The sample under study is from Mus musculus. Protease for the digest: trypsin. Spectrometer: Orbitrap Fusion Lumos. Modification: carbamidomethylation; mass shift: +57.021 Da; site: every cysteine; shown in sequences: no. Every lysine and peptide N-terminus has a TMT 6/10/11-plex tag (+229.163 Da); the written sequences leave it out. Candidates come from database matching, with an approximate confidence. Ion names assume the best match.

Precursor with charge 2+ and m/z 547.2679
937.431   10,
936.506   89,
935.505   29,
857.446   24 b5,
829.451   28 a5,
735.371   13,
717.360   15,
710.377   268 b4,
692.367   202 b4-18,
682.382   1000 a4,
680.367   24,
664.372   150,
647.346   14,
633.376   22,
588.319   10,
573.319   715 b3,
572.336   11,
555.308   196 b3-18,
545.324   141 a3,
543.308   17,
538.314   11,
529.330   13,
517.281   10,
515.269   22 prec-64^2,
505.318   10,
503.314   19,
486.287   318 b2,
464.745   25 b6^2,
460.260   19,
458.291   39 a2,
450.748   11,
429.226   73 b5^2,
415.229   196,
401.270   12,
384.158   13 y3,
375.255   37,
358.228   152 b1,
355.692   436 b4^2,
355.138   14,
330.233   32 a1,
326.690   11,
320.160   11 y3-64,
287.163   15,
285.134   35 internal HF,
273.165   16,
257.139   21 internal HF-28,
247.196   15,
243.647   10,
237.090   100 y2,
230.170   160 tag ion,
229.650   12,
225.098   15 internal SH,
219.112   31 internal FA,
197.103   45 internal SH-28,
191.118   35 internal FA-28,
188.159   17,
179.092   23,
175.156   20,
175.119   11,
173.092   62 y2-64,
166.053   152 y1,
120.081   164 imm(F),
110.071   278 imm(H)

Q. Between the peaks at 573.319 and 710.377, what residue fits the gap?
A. The spacing comes out at 137.058. That corresponds to histidine (H), residue mass 137.059.

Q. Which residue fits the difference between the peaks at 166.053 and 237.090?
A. The spacing comes out at 71.037. That corresponds to alanine (A), residue mass 71.037.

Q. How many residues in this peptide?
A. Length: 7 residues.

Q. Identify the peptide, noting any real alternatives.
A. QQSHFAM(+15.99) [0.99]

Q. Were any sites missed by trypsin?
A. The peptide contains none.

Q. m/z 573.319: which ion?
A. The peak at m/z 573.319 is the ion b3, which here means the first 3 residues (QQS), charge 1+.